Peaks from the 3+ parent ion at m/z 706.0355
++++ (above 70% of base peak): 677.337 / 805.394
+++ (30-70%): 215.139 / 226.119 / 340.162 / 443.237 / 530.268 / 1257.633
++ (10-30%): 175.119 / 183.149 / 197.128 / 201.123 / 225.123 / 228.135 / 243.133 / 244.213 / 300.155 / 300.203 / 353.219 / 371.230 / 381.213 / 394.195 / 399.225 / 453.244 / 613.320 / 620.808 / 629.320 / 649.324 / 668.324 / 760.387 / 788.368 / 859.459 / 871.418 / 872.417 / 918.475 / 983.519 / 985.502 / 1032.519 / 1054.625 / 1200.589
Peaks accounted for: y1+ = 175.12, y4+ = 443.24, y5+ = 530.27, y6+ = 677.34, y7+ = 805.39, y8+ = 918.48, y9+ = 1032.52, y11+ = 1257.63, y11++ = 629.32, b2+ = 243.13, b3+ = 300.16, b4+ = 399.23, b6+ = 613.32, b8+ = 859.46, y7-NH3+ = 788.37, y7-H2O++ = 394.20, y11-NH3++ = 620.81, y18-NH3++ = 985.50, b2-H2O+ = 225.12, b4-H2O+ = 381.21, a2+ = 215.14, a4+ = 371.23, internal PQ = 226.12, internal NI = 228.14, internal PQN = 340.16, internal PQNI = 453.24
Plausible peptides:
1. ELGVVDVFPQNIQFSPNGR - 0.99
Modifications: none; Elemental formula: C95H146N26O29; Theoretical neutral mass: 2115.0749 Da; Intensity explained: 76%; From protein: Coatomer subunit beta' (EHI_004590, A0A8U0WQ02); Taxon: Entamoeba histolytica; Neutral mass: 2115.085 Da

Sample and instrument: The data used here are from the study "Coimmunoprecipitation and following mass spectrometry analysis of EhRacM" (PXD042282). The sample material stems from Entamoeba histolytica HM-1:IMSS. Sample conditions: strain: HM-1:IMSS; material: trophozoites; genotype: HA-EhRacM overexpression; treatment: DSP crosslinking; medium: BIS medium; extract: anti-HA co-immunoprecipitation eluate. Digestion was done with trypsin. Instrument used: Orbitrap Fusion Lumos.